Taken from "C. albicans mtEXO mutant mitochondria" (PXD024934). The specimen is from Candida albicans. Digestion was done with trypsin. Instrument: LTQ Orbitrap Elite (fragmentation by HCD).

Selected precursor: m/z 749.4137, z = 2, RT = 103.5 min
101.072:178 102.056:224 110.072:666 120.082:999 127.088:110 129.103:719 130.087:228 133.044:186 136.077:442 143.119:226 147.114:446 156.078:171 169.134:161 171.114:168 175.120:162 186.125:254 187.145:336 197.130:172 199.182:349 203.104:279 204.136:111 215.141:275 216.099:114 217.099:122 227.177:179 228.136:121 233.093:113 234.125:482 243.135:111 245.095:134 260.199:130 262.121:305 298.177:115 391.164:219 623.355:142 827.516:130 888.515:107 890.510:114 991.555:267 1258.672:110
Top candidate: GLFDVAAIHEINAK
Certainty: 45%
Next best: PVTSHM[+15.9949]KAIQELK, probability 5%
Annotation, taking the likeliest candidate: E immonium at 102.056 | H immonium at 110.072 | F immonium at 120.082 | y(1)-H2O at 129.103 | y(1)-NH3 at 130.087 | a(2) at 143.119 | y(1) at 147.114 | b(2) at 171.114